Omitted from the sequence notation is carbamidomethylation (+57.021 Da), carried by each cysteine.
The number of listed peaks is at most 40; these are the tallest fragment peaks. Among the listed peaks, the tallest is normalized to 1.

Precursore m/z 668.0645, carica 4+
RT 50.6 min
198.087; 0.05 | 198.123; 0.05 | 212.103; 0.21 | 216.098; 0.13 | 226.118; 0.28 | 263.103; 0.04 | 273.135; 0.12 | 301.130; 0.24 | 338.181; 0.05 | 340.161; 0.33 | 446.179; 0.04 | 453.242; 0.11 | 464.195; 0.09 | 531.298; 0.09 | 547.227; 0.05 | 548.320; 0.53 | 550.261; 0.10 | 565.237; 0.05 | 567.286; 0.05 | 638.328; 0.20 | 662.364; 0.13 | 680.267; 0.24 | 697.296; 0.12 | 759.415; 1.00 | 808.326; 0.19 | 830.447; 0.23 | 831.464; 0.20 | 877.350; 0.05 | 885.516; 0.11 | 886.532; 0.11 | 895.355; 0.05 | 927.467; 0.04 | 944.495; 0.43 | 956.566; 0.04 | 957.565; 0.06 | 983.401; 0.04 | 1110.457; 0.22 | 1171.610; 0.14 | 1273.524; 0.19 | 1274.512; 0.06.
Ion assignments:
759.415	y6
548.320	y4
944.495	y8
340.161	internal PQN
226.118	internal PQ
680.267	b5
301.130	b2
830.447	y7
1110.457	b9
212.103	internal PN
638.328	internal PQNLNA
808.326	b6
1273.524	b10
1171.610	y10
662.364	y5
216.098	internal QS
273.135	a2
464.195	b3
531.298	y4-NH3
198.123	internal PQ-CO
338.181	y2
565.237	b4
877.350	b7-H2O
895.355	b7
547.227	b4-H2O
198.087	internal QS-H2O
567.286	internal PQNLN
927.467	y8-NH3
446.179	b3-H2O
Rank 1: HYYTDQSSQYPQNLNAPNPLYR
Confidence: 0.99
Modified residues: none
Formula: C119H169N33O38
Monoisotopic mass: 2668.2306 Da
Mass error: -0.6 ppm
Cleavages seen: 15 of 21
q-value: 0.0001
Residues the ladder does not order: H1-Y2, S8-Q9, P11-Q12, N13-L14, P19-L20, Y21-R22

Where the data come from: Experimental condition: organism: Helicobacter pylori. Protease used: trypsin.